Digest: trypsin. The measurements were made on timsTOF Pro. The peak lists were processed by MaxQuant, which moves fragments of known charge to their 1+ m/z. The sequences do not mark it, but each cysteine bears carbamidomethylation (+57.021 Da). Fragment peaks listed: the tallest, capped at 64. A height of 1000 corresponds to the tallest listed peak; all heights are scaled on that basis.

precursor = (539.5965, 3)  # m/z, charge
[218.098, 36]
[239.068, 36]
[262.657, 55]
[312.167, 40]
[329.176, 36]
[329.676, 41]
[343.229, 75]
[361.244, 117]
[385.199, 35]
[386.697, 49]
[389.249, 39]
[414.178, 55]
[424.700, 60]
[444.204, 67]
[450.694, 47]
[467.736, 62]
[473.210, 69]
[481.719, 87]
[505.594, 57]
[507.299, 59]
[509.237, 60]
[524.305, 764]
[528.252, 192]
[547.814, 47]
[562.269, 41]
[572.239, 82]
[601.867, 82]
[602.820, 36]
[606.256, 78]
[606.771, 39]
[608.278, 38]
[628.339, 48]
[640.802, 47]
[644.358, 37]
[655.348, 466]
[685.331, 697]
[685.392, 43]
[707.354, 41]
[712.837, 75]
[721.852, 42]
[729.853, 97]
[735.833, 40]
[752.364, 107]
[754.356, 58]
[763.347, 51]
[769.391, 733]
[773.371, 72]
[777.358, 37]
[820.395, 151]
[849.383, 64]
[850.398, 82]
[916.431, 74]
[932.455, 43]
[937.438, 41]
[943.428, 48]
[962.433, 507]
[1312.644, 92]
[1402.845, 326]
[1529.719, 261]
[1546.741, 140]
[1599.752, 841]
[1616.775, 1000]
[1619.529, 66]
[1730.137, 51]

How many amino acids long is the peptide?
12 residues long.

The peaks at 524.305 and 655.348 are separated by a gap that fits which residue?
gap=131.043; residue=methionine (M); residue mass=131.040

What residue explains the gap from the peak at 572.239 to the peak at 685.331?
Here the gap is 113.092, a match for leucine or isoleucine (L/I) with its residue mass of 113.084.

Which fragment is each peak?
361.244  y2 +K(hib)K
524.305  y3 +Y
262.657  y3^2+
655.348  y4 +M
769.391  y5 +N
385.199  y5^2+
932.455  y6 +Y
729.853  y10^2+
773.371  y11^2+ +S
572.239  b5
685.331  b6 +L
424.700  b7^2+ +Y
962.433  b8 +N
481.719  b8^2+
735.833  b11^2+ +MYK(hib)
752.364  y5-17
473.210  b8-17^2+
1616.775  prec
414.178  int FHE

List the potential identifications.
ASFHELYNMYK(hib)K - fairly high